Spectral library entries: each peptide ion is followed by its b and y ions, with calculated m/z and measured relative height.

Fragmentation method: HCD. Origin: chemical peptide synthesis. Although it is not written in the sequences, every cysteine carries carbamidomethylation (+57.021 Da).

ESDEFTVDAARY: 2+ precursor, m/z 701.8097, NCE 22
182.081	3% [y(1)]
217.082	7% [b(2)]
332.109	9% [b(3)]
338.182	15% [y(2)]
409.219	15% [y(3)]
461.151	19% [b(4)]
471.738	3% [y(8)++]
480.257	20% [y(4)]
536.259	1% [y(9)++]
593.772	2% [y(10)++]
595.283	86% [y(5)]
608.220	18% [b(5)]
611.273	15% [b(11)++]
694.352	55% [y(6)]
709.268	8% [b(6)]
795.400	100% [y(7)]
808.336	6% [b(7)]
923.363	3% [b(8)]
942.468	47% [y(8)]
994.400	2% [b(9)]
1065.437	2% [b(10)]
1071.510	8% [y(9)]
1186.537	11% [y(10)]

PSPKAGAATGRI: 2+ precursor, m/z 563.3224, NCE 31
185.092	47% [b(2)]
282.145	5% [b(3)]
410.240	7% [b(4)]
422.754	3% [y(9)++]
446.272	3% [y(4)]
471.280	48% [y(10)++]
481.277	17% [b(5)]
497.775	4% [b(11)++]
517.309	6% [y(5)]
538.298	2% [b(6)]
588.346	5% [y(6)]
609.336	4% [b(7)]
645.368	36% [y(7)]
716.405	47% [y(8)]
844.500	18% [y(9)]
941.553	100% [y(10)]

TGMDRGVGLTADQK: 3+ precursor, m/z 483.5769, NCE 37
147.113	96% [y(1)]
159.076	61% [b(2)]
275.171	96% [y(2)]
281.645	4% [y(5)++]
338.187	4% [y(6)++]
390.198	57% [y(3)]
444.224	13% [b(9)++]
461.235	63% [y(4)]
522.793	7% [y(10)++]
561.245	11% [b(5)]
562.283	93% [y(5)]
580.307	15% [y(11)++]
618.266	39% [b(6)]
645.827	20% [y(12)++]
674.338	43% [y(13)++]
717.335	20% [b(7)]
732.389	33% [y(7)]
774.356	100% [b(8)]
831.457	4% [y(8)]
887.440	37% [b(9)]
1174.552	7% [b(12)]

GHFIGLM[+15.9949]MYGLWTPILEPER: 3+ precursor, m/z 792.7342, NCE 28
175.119	5% [y(1)]
195.088	6% [b(2)]
342.156	7% [b(3)]
401.214	16% [y(3)]
427.243	35% [y(7)++]
452.214	1% [b(8)++]
455.240	4% [b(4)]
477.766	10% [y(8)++]
512.262	3% [b(5)]
530.257	13% [y(4)]
562.257	6% [b(10)++]
618.799	1% [b(11)++]
625.346	6% [b(6)]
643.341	20% [y(5)]
711.839	4% [b(12)++]
762.362	6% [b(13)++]
772.381	1% [b(7)]
853.478	100% [y(7)]
867.431	3% [b(15)++]
903.422	6% [b(8)]
954.525	30% [y(8)]
1066.485	5% [b(9)]
1123.506	9% [b(10)]
1140.605	18% [y(9)]
1236.590	14% [b(11)]
1310.710	3% [y(11)]
1422.670	3% [b(12)]
1523.717	3% [b(13)]

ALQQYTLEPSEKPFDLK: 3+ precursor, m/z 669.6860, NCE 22
147.113	6% [y(1)]
185.128	90% [b(2)]
260.197	77% [y(2)]
313.187	71% [b(3)]
441.246	29% [b(4)]
530.787	83% [y(9)++]
595.309	42% [y(10)++]
604.309	23% [b(5)]
619.345	8% [y(5)]
651.851	37% [y(11)++]
702.374	92% [y(12)++]
705.357	6% [b(6)]
783.906	96% [y(13)++]
818.441	4% [b(7)]
847.935	100% [y(14)++]
874.430	6% [b(15)++]
911.965	69% [y(15)++]
947.483	6% [b(8)]
1060.567	12% [y(9)]

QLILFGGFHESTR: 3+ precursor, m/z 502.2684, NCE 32
175.119	6% [y(1)]
242.150	9% [b(2)]
276.167	2% [y(2)]
315.154	31% [y(5)++]
355.234	4% [b(3)]
363.199	15% [y(3)]
388.688	7% [y(6)++]
417.199	12% [y(7)++]
445.709	60% [y(8)++]
492.241	33% [y(4)]
519.244	100% [y(9)++]
575.786	38% [y(10)++]
629.300	29% [y(5)]
632.328	11% [y(11)++]
776.369	6% [y(6)]
833.390	8% [y(7)]
890.411	39% [y(8)]
1037.480	25% [y(9)]
1150.564	3% [y(10)]

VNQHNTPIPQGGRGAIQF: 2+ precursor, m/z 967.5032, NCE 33
214.119	4% [b(2)]
294.145	2% [y(2)]
342.177	7% [b(3)]
479.236	17% [b(4)]
515.775	2% [y(10)++]
565.291	4% [b(10)++]
593.279	22% [b(5)]
691.389	2% [y(6)]
694.327	25% [b(6)]
748.410	3% [y(7)]
764.392	6% [b(15)++]
791.379	2% [b(7)]
796.918	9% [y(15)++]
805.432	12% [y(8)]
820.934	4% [b(16)++]
884.964	5% [b(17)++]
904.464	16% [b(8)]
933.490	3% [y(9)]
1030.543	100% [y(10)]
1143.627	4% [y(11)]
1240.680	82% [y(12)]
1341.727	19% [y(13)]
1455.770	25% [y(14)]
1456.740	9% [b(14)]
1592.829	4% [y(15)]

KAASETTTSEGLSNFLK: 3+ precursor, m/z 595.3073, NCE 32
147.113	16% [y(1)]
200.139	3% [b(2)]
260.197	12% [y(2)]
271.176	4% [b(3)]
358.208	3% [b(4)]
407.265	11% [y(3)]
487.251	13% [b(5)]
521.308	14% [y(4)]
532.249	2% [b(11)++]
588.299	18% [b(6)]
608.340	66% [y(5)]
689.346	25% [b(7)]
721.424	21% [y(6)]
762.862	4% [b(15)++]
778.446	100% [y(7)]
790.394	19% [b(8)]
877.426	12% [b(9)]
907.488	28% [y(8)]
994.520	26% [y(9)]
1006.469	3% [b(10)]
1063.490	13% [b(11)]
1095.568	7% [y(10)]